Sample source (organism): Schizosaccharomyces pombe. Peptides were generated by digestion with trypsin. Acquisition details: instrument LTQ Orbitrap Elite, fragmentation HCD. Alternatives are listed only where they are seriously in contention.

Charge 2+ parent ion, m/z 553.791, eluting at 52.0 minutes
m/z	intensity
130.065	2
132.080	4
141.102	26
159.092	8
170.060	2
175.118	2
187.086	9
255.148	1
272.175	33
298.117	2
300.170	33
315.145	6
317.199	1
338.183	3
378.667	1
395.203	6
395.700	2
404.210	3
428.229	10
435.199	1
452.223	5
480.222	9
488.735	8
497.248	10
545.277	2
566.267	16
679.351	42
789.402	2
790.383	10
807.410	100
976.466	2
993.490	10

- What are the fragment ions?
  807.410 -> y6+, 679.351 -> y5+, 300.170 -> b2+, 272.175 -> a2+, 566.267 -> y4+, 790.383 -> y6-NH3+, 993.490 -> y7+, 428.229 -> b3+, 497.248 -> y7++, 488.735 -> y7-NH3++, 159.092 -> immonium W, 315.145 -> internal-WQ, 452.223 -> y3+, 338.183 -> y2+, 404.210 -> y6++, 175.118 -> y1+, 545.277 -> precursor-NH3++, 976.466 -> y7-NH3+, 395.700 -> y6-NH3++, 435.199 -> y3-NH3+

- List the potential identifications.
  1. LWQLNNYR | near certain

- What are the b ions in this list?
  b2 and b3.

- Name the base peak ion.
  At m/z 807.410: y6+, corresponding to the last 6 residues (QLNNYR), charge 1+.

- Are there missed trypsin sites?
  Missed sites: 0.

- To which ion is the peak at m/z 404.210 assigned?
  You are looking at y6++ at m/z 404.210, which corresponds to the last 6 residues (QLNNYR), charge 2+.